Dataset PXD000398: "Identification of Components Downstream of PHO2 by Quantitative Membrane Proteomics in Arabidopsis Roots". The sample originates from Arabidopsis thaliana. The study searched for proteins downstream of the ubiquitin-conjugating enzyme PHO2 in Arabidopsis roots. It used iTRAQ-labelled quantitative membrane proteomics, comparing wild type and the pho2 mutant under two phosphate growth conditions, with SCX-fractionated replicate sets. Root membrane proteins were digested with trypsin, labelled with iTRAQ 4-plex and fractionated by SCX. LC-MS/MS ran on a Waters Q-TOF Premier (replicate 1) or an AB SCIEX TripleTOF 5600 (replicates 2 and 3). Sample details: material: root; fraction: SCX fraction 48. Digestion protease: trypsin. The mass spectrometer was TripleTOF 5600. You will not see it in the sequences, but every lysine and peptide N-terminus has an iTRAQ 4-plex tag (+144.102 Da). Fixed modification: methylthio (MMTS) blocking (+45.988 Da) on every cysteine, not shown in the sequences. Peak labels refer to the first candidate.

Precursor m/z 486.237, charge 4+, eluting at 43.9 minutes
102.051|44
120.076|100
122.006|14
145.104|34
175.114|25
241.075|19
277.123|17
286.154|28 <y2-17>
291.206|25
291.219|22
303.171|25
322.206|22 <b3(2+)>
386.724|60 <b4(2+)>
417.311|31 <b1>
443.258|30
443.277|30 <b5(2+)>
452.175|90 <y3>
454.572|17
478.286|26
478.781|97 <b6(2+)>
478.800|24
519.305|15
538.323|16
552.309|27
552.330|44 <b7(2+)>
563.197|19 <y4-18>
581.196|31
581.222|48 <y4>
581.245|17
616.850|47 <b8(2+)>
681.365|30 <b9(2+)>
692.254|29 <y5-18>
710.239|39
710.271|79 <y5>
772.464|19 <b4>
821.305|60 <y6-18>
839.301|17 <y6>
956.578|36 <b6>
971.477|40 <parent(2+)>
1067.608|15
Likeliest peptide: KPEEIAFEEECQR [confident]
Chemical formula: C77[13C]6H132N20[15N]2O27S2
Intensity explained: 59%
Backbone bonds with an ion: 9 of 12
Neutral mass: 1940.919 Da
Stretches of unproven order: P2-E3, C11-R13